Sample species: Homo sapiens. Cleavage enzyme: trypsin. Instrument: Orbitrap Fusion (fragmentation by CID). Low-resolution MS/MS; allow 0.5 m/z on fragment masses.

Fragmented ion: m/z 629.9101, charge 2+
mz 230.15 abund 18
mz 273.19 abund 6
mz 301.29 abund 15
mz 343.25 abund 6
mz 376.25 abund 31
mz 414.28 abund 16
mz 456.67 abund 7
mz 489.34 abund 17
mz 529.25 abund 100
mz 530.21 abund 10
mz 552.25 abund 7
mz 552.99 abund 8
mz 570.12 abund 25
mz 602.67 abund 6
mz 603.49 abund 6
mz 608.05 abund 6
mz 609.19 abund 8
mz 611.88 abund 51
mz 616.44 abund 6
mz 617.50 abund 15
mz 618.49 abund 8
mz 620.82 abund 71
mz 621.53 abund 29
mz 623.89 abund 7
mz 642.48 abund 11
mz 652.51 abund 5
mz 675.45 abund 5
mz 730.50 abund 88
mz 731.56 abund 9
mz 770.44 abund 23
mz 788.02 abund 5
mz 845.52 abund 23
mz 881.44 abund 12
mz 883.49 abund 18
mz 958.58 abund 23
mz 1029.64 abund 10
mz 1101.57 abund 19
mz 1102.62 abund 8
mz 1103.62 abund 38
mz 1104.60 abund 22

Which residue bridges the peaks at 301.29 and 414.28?
The step is 112.99; leucine or isoleucine (L/I) has residue mass 113.08 and matches it.

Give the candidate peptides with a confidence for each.
(tmt)-AIDLQIK(tmt) [99%]

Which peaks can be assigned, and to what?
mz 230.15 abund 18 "none"
mz 273.19 abund 6 "a1"
mz 301.29 abund 15 "b1"
mz 343.25 abund 6 "none"
mz 376.25 abund 31 "y1"
mz 414.28 abund 16 "b2"
mz 456.67 abund 7 "none"
mz 489.34 abund 17 "y2"
mz 529.25 abund 100 "b3"
mz 530.21 abund 10 "b3 isotope"
mz 552.25 abund 7 "none"
mz 552.99 abund 8 "none"
mz 570.12 abund 25 "none"
mz 602.67 abund 6 "none"
mz 603.49 abund 6 "none"
mz 608.05 abund 6 "none"
mz 609.19 abund 8 "none"
mz 611.88 abund 51 "none"
mz 616.44 abund 6 "none"
mz 617.50 abund 15 "y3"
mz 618.49 abund 8 "y3 isotope"
mz 620.82 abund 71 "precursor-H2O^2+"
mz 621.53 abund 29 "none"
mz 623.89 abund 7 "none"
mz 642.48 abund 11 "b4"
mz 652.51 abund 5 "none"
mz 675.45 abund 5 "none"
mz 730.50 abund 88 "y4"
mz 731.56 abund 9 "y4 isotope"
mz 770.44 abund 23 "b5"
mz 788.02 abund 5 "none"
mz 845.52 abund 23 "y5"
mz 881.44 abund 12 "none"
mz 883.49 abund 18 "b6"
mz 958.58 abund 23 "y6"
mz 1029.64 abund 10 "none"
mz 1101.57 abund 19 "none"
mz 1102.62 abund 8 "none"
mz 1103.62 abund 38 "none"
mz 1104.60 abund 22 "none"

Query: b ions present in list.
b1, b2, b3, b4, b5 and b6.